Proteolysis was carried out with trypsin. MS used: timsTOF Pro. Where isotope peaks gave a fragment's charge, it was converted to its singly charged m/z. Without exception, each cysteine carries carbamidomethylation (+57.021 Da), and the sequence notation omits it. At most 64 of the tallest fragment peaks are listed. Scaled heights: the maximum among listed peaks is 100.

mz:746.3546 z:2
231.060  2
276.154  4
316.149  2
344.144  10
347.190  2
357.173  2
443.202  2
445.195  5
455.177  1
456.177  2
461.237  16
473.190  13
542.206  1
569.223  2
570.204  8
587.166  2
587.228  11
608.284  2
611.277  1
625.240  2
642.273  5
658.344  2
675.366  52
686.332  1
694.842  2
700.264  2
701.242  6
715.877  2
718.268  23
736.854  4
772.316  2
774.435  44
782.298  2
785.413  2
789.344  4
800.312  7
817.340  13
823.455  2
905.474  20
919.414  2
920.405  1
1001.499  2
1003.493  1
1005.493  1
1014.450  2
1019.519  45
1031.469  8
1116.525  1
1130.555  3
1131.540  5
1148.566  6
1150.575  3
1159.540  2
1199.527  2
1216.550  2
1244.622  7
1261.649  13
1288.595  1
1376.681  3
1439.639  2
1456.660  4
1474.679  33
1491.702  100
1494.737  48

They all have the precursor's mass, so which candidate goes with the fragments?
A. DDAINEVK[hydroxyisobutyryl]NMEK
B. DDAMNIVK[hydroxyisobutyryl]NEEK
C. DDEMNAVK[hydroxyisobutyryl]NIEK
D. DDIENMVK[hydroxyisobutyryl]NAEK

D
Counting the matched b and y ions gives 5 for A, 5 for B, 5 for C and 18 for D.

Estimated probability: 0.90
Interpreted peaks:
ion	m/z
b2	231.060
y2	276.154
a3	316.149
b3	344.144
y3	347.190
a4	445.195
b4-H2O	455.177
y4	461.237
b4	473.190
b5-H2O	569.223
b5-NH3	570.204
b5	587.228
y5-NH3	658.344
y5	675.366
b6-H2O	700.264
b6-NH3	701.242
b6	718.268
y6	774.435
a7	789.344
b7-NH3	800.312
b7	817.340
y7	905.474
y8-H2O	1001.499
b8-NH3	1014.450
y8	1019.519
b8	1031.469
y9-H2O	1130.555
y9-NH3	1131.540
y9	1148.566
b10-NH3	1199.527
b10	1216.550
y10-NH3	1244.622
y10	1261.649
y11	1376.681
precursor	1491.702